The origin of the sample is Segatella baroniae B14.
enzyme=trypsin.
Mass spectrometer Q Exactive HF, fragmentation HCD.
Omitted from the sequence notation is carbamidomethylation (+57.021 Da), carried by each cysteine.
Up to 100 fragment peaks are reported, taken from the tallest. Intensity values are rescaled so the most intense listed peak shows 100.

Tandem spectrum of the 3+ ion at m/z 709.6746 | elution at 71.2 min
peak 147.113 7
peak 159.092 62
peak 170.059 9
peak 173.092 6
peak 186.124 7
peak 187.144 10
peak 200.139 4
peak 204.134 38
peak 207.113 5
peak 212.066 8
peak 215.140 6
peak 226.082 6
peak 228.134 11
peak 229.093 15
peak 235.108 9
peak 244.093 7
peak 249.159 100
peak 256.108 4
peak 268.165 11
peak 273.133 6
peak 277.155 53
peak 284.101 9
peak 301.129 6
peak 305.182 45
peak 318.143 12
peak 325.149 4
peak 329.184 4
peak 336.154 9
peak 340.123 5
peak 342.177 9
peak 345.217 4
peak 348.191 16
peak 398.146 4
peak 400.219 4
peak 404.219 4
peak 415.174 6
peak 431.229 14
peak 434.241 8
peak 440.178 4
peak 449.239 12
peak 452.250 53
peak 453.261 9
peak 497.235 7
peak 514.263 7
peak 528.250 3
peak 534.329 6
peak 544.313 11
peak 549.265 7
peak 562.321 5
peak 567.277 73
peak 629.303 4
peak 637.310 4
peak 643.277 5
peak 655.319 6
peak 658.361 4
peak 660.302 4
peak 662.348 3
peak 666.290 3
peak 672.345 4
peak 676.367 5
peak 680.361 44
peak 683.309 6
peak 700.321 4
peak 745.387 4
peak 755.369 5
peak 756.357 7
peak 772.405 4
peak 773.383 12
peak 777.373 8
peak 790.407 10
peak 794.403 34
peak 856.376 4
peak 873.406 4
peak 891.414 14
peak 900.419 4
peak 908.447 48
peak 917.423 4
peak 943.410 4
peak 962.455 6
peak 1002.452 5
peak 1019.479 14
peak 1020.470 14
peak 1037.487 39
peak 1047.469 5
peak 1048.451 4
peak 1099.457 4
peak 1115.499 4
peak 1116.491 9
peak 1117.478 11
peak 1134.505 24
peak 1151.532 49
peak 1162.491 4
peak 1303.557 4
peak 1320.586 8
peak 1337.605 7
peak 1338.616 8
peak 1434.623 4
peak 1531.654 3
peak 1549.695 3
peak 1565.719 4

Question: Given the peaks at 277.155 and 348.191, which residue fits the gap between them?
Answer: Observed 71.036, residue mass 71.037, matched to alanine (A).

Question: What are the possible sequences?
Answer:
#1 LYATLNNWNENNLDFTGK | near certain

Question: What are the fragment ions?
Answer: 147.113 y1+ | 204.134 y2+ | 305.182 y3+ | 452.250 y4+ | 567.277 y5+ | 680.361 y6+ | 794.403 y7+ | 908.447 y8+ | 1037.487 y9+ | 1151.532 y10+ | 1337.605 y11+ | 277.155 b2+ | 348.191 b3+ | 449.239 b4+ | 562.321 b5+ | 676.367 b6+ | 790.407 b7+ | 186.124 y2-H2O+ | 434.241 y4-H2O+ | 549.265 y5-H2O+ | 662.348 y6-H2O+ | 777.373 y7-NH3+ | 891.414 y8-NH3+ | 1019.479 y9-H2O+ | 1020.470 y9-NH3+ | 1134.505 y10-NH3+ | 1320.586 y11-NH3+ | 660.302 y11-H2O++ | 1434.623 y12-NH3+ | 917.423 y16-NH3++ | 431.229 b4-H2O+ | 544.313 b5-H2O+ | 658.361 b6-H2O+ | 772.405 b7-H2O+ | 773.383 b7-NH3+ | 249.159 a2+ | 534.329 a5+ | 173.092 internal-AT | 187.144 internal-TL-CO | 200.139 internal-LN-CO | 207.113 internal-YA-CO | 215.140 internal-TL | 226.082 internal-NE-H2O | 228.134 internal-LN | 229.093 internal-NN | 235.108 internal-YA | 244.093 internal-NE | 273.133 internal-NW-CO | 301.129 internal-NW | 318.143 internal-YAT-H2O | 329.184 internal-TLN | 336.154 internal-YAT | 342.177 internal-LNN | 400.219 internal-ATLN | 415.174 internal-NNW | 159.092 immonium W | 1338.616 y11+ isotope

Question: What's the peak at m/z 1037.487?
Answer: The annotation at m/z 1037.487 is y9+, which stands for the last 9 residues (ENNLDFTGK), charge 1+.

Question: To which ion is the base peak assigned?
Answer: The identity of the m/z 249.159 peak is a2+: the first 2 residues (LY), charge 1+, minus CO.